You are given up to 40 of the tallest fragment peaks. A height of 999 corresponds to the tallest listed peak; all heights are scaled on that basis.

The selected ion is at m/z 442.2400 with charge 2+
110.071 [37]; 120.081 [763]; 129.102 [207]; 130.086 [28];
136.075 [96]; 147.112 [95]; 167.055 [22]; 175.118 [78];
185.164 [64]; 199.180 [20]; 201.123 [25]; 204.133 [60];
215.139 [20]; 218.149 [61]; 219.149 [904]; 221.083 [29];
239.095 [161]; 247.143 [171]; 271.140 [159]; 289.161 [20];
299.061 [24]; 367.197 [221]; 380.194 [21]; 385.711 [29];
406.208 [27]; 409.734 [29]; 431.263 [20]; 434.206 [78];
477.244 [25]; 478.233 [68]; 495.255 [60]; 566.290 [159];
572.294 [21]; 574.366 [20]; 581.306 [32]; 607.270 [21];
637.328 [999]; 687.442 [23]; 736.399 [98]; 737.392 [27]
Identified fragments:
  147.112 y1
  204.133 y2
  367.197 y3
  495.255 y4
  566.290 y5
  637.328 y6
  736.399 y7
  247.143 b2
  129.102 y1-H2O
  130.086 y1-NH3
  477.244 y4-H2O
  478.233 y4-NH3
  219.149 a2
  271.140 internal AAQ
  120.081 F immonium
  136.075 Y immonium
Putative IDs:
#1 FVAAQYGK, probable, 90%
PTMs: none
Molecular formula: C42H62N10O11
Bonds covered: 7 of 7
From protein: Ankyrin repeat and SOCS box protein 3 (ASB3, Q9Y575)
Organism: Homo sapiens

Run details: Sample from Homo sapiens. The data were collected using HCD fragmentation.